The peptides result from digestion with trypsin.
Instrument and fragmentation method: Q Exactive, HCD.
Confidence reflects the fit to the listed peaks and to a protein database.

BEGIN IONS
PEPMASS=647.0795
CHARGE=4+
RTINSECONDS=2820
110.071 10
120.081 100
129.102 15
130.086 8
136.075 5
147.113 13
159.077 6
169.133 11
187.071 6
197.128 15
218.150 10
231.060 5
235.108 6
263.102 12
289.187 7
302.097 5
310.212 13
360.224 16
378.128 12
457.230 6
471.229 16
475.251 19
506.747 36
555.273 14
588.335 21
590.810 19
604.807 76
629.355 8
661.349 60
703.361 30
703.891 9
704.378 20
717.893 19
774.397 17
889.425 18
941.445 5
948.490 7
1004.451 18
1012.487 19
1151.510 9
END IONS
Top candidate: KATM[Oxidation]ELGGHAPVLIFDDADLDAAAK [99%]
Mods: oxidation on M4
Formula: C113H181N29O38S
Theoretical neutral mass: 2584.2843 Da
Bonds covered: 16 of 24
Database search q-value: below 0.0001
Order not fixed by the main ion series: K1-H9
Ions assigned: 110.07 [Imm-H] | 120.08 [Imm-F] | 129.10 [y1-18] | 130.09 [y1-17] | 147.11 [y1] | 159.08 [DA-28 internal] | 169.13 [PV-28 internal] | 187.07 [DA internal] | 197.13 [PV internal] | 218.15 [y2] | 231.06 [DD internal] | 235.11 [FD-28 internal] | 263.10 [FD internal] | 289.19 [y3] | 302.10 [DDA internal] | 310.21 [PVL internal] | 360.22 [y4] | 378.13 [FDD internal] | 471.23 [b9^2] | 475.25 [y5] | 506.75 [b10^2] | 555.27 [b11^2] | 588.34 [y6] | 604.81 [b12^2] | 661.35 [b13^2] | 703.36 [y7] | 717.89 [b14^2] | 774.40 [y8] | 889.43 [y9] | 941.45 [b9] | 948.49 [b10-64] | 1004.45 [y10] | 1012.49 [b10] | 1151.51 [y11]